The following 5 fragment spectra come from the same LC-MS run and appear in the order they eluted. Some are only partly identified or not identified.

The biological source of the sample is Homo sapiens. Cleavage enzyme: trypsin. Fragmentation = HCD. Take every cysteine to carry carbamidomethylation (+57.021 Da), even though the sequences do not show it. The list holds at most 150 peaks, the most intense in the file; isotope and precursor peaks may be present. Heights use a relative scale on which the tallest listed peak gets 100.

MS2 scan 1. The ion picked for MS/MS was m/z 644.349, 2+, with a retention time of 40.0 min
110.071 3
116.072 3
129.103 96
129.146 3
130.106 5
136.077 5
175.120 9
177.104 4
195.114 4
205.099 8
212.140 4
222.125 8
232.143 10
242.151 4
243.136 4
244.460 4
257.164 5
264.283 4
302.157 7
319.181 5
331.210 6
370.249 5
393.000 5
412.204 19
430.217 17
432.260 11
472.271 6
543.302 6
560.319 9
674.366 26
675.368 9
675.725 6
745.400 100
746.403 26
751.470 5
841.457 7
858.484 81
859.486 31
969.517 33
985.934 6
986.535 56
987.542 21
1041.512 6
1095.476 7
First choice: [Acetyl]-MKQLANQTVGR - almost certain, 99%
Modifications: acetylation on the N-terminus
Elemental formula: C53H94N18O17S
Intensity explained: 71%
Marked peaks: y1 +R at 175.120, y2 +G at 232.143, y3 +V at 331.210, y4 +T at 432.260, y5 +Q at 560.319, y6 +N at 674.366, y7 +A at 745.400, y8 +L at 858.484, y9 +Q at 986.535, b2 +[Acetyl]-MK at 302.157, b3 +Q at 430.217, b4 +L at 543.302, y8-17 at 841.457, y9-17 at 969.517, b3-18 at 412.204, internal QL at 242.151, internal KQ at 257.164, internal KQL at 370.249, y6 iso1 at 675.368, y7 iso1 at 746.403, y8 iso1 at 859.486, y9 iso1 at 987.542

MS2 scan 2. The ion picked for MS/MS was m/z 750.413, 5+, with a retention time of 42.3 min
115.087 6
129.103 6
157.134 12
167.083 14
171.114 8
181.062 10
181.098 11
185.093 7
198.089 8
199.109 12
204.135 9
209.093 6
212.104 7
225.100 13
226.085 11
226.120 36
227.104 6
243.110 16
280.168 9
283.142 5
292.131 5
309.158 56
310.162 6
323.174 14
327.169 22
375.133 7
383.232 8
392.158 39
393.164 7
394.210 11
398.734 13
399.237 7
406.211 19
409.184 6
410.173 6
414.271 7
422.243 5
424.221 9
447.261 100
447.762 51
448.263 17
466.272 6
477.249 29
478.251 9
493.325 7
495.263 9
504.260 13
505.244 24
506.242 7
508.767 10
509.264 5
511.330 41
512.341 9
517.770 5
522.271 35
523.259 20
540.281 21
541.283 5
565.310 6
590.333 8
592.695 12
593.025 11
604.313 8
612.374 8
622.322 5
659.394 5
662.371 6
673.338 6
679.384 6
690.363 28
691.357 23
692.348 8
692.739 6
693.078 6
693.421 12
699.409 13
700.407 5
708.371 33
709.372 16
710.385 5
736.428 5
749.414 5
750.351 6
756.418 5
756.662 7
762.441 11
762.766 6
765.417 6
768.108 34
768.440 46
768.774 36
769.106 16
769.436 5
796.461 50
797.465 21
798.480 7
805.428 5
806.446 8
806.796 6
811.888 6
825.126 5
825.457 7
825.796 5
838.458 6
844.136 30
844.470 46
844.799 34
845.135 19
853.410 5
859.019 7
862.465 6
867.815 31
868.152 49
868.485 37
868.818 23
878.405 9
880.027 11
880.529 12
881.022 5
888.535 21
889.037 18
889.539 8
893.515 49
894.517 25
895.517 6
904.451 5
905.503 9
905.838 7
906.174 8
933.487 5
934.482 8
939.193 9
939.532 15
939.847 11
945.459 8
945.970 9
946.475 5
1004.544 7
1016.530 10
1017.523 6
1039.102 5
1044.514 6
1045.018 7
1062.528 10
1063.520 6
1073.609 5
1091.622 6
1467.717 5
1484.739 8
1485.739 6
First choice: QNPSLPAPQTLAGGNPETAQPHAGTLPRPRPVPKPR - highly likely, 90%
Modifications: none
Elemental formula: C164H267N53O48
Intensity explained: 44%
Marked peaks: y16^2 at 888.535, y16^3 at 592.695, y19^3 +TAQ at 692.739, y21^3 +PE at 768.108, y23^3 +GN at 825.126, y24^3 +G at 844.136, y25^3 +A at 867.815, y26^3 +L at 905.503, y27^3 +T at 939.193, b2 +QN at 243.110, b5 +PSL at 540.281, b7 +PA at 708.371, b8 +P at 805.428, b9 +Q at 933.487, y16-17^2 at 880.027, b2-18 at 225.100, b2-17 at 226.085, b4-18 at 409.184, b4-17 at 410.173, b5-18 at 522.271, b5-17 at 523.259, b7-18 at 690.363, b10-18 at 1016.530, internal PQT-18 at 309.158, internal PQT at 327.169, internal PAPQ at 394.210, internal PSLPA at 466.272, internal PAPQT at 495.263, internal PQT-18 iso1 at 310.162, b5 iso1 at 541.283, y16^3 iso1 at 593.025, y19^3 iso1 at 693.078, b7 iso1 at 709.372, y21^3 iso1 at 768.440, y21^3 iso2 at 768.774, y21^3 iso3 at 769.106, y23^3 iso1 at 825.457, y23^3 iso2 at 825.796, y24^3 iso1 at 844.470, y24^3 iso2 at 844.799, y24^3 iso3 at 845.135, y25^3 iso1 at 868.152, y25^3 iso2 at 868.485, y25^3 iso3 at 868.818, y16-17^2 iso1 at 880.529, y16-17^2 iso2 at 881.022, y16^2 iso1 at 889.037, y16^2 iso2 at 889.539, y26^3 iso1 at 905.838, y26^3 iso2 at 906.174, y27^3 iso1 at 939.532

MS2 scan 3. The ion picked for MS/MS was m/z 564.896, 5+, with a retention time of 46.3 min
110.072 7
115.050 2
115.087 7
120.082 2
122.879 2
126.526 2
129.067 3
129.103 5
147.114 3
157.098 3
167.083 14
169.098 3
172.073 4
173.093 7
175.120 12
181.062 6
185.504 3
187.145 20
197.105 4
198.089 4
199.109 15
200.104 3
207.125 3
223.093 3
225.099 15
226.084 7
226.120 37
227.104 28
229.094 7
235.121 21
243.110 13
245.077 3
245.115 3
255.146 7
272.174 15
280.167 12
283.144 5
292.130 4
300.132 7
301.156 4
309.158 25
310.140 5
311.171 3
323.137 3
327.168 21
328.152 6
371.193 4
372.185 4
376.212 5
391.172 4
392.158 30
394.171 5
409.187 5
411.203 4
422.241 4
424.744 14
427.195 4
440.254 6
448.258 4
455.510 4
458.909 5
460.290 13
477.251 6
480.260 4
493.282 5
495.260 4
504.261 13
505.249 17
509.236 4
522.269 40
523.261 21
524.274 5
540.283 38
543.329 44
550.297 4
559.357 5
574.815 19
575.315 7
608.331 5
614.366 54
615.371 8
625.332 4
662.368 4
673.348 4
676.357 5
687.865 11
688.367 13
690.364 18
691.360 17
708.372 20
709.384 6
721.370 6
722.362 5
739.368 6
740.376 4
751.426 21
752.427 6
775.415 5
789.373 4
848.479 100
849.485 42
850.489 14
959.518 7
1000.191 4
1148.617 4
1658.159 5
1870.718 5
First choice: QNPSLPAPQTLAGGNPETAQPHAGTLPR - highly likely, 90%
Modifications: none
Elemental formula: C121H194N38O40
Intensity explained: 68%
Marked peaks: y1 +R at 175.120, y2 +P at 272.174, y5 +GTL at 543.329, y6 +A at 614.366, y7 +H at 751.426, y8 +P at 848.479, y8^2 at 424.744, y11 +TAQ at 1148.617, y11^2 at 574.815, y13^2 +PE at 687.865, y13^3 at 458.909, b2 +QN at 243.110, b4 +PS at 427.195, b5 +L at 540.283, b7 +PA at 708.372, y2-17 at 255.146, y9-17 at 959.518, y9-17^2 at 480.260, b2-18 at 225.099, b2-17 at 226.084, b3-17 at 323.137, b4-18 at 409.187, b5-18 at 522.269, b7-18 at 690.364, internal GG at 115.050, internal AG at 129.067, internal PA at 169.098, internal GN at 172.073, internal TA at 173.093, internal PE-28 at 199.109, internal AQ at 200.104, internal PH-28 at 207.125, internal PQ at 226.120, internal PE at 227.104, internal GGN at 229.094, internal PH at 235.121, internal AGGN at 300.132, internal PQT-18 at 309.158, internal PET-18 at 310.140, internal PQT at 327.168, internal PET at 328.152, internal PQTL at 440.254, internal PAPQT at 495.260, immonium H at 110.072, y11^2 iso1 at 575.315, y6 iso1 at 615.371, y13^2 iso1 at 688.367, y7 iso1 at 752.427, y8 iso1 at 849.485, y8 iso2 at 850.489

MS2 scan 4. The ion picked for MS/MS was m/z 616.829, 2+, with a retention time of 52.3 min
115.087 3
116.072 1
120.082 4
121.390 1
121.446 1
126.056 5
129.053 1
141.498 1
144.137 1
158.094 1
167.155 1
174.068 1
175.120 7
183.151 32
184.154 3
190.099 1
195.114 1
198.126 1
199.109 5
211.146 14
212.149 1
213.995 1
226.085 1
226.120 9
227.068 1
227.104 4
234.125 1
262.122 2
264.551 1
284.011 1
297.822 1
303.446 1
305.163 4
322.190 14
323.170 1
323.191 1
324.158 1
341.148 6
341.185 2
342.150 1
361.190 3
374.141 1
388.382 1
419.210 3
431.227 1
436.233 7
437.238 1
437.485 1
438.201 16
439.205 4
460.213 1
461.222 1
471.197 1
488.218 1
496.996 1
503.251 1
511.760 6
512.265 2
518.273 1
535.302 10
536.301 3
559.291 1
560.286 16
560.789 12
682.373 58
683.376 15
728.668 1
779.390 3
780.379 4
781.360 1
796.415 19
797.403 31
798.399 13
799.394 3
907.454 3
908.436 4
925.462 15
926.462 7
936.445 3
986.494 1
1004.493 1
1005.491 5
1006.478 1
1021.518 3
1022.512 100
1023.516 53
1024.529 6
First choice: LPPQN[Deamidated]FVNFR - more likely than not, 75%; or LPPQ[Deamidated]NFVNFR - less likely, 25%
Localization is not certain.
Marked peaks, taking the likeliest candidate: y1 +R at 175.120, y2 +F at 322.190, y3 +N at 436.233, y4 +V at 535.302, y5 +F at 682.373, y6 +N[Deamidated] at 797.403, y7 +Q at 925.462, y8 +P at 1022.512, y8^2 at 511.760, y9^2 +P at 560.286, b2 +LP at 211.146, y1-17 at 158.094, y2-17 at 305.163, y3-17 at 419.210, y4-17 at 518.273, y6-17 at 780.379, y7-17 at 908.436, y8-17 at 1005.491, y8-17^2 at 503.251, a2 at 183.151, internal PP at 195.114, internal PQ-28 at 198.126, internal PQ at 226.120, internal NF-28 at 234.125, internal NF at 262.122, internal PQN[Deamidated] at 341.148, internal FVN at 361.190, internal PPQN[Deamidated] at 438.201, internal PQN[Deamidated]F at 488.218, immonium F at 120.082, a2 iso1 at 184.154, b2 iso1 at 212.149, y2 iso1 at 323.191, internal PQN[Deamidated] iso1 at 342.150, y3 iso1 at 437.238, internal PPQN[Deamidated] iso1 at 439.205, y8^2 iso1 at 512.265, y4 iso1 at 536.301, y9^2 iso1 at 560.789, y5 iso1 at 683.376, y7 iso1 at 926.462, y8 iso1 at 1023.516

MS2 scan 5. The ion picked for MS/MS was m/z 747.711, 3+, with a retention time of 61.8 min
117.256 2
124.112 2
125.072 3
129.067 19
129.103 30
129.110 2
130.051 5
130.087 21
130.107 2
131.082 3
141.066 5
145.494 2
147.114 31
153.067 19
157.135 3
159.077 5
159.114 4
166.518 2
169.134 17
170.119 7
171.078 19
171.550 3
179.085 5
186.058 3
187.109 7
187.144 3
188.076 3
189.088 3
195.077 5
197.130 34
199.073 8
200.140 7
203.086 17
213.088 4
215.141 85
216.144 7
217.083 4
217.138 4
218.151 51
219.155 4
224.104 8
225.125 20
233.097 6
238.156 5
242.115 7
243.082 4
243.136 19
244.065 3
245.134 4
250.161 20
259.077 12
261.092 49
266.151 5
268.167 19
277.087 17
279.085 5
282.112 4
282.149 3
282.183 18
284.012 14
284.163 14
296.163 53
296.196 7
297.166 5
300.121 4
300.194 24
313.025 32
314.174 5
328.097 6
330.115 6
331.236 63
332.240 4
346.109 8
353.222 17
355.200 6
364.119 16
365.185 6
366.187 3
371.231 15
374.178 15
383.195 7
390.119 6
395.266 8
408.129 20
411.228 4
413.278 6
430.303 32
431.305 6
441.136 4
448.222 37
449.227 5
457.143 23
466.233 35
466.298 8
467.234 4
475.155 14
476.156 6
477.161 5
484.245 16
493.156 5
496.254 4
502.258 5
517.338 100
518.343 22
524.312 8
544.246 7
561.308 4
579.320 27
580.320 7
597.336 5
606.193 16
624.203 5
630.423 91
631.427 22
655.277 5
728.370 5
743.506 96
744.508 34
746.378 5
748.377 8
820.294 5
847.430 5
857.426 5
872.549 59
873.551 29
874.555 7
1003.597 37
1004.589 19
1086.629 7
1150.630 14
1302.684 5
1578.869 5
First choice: EIASTLMESEM[Oxidation]MEILSVLAK - almost certain, 98%
Modifications: oxidation on M11
Elemental formula: C95H165N21O34S3
Intensity explained: 66%
Marked peaks: y1 +K at 147.114, y2 +A at 218.151, y3 +L at 331.236, y4 +V at 430.303, y5 +S at 517.338, y6 +L at 630.423, y7 +I at 743.506, y8 +E at 872.549, y9 +M at 1003.597, y10 +M[Oxidation] at 1150.630, b2 +EI at 243.136, b3 +A at 314.174, b5 +ST at 502.258, y1-18 at 129.103, y1-17 at 130.087, y2-18 at 200.140, y4-17 at 413.278, y10-64 at 1086.629, b2-18 at 225.125, b3-18 at 296.163, b4-18 at 383.195, b5-18 at 484.245, b7-18 at 728.370, a2 at 215.141, internal AS-28 at 131.082, internal AS-18 at 141.066, internal AS at 159.077, internal SV-28 at 159.114, internal ST-18 at 171.078, internal SV at 187.109, internal ST at 189.088, internal ES-18 at 199.073, internal ES at 217.083, internal LM-28 at 217.138, internal ME-28 at 233.097, internal ME-18 at 243.082, internal LM at 245.134, internal EM[Oxidation]-18 at 259.077, internal ME at 261.092, internal EM[Oxidation] at 277.087, internal M[Oxidation]M at 279.085, internal LSV-18 at 282.183, internal LSV at 300.194, internal SEM[Oxidation]-18 at 346.109, internal SEM[Oxidation] at 364.119, internal SVLA at 371.231, internal LME at 374.178, internal EM[Oxidation]M-18 at 390.119, internal EM[Oxidation]M at 408.129, a2 iso1 at 216.144, y2 iso1 at 219.155, b3-18 iso1 at 297.166, y3 iso1 at 332.240, y4 iso1 at 431.305, y5 iso1 at 518.343, y6 iso1 at 631.427, y7 iso1 at 744.508, y8 iso1 at 873.551, y8 iso2 at 874.555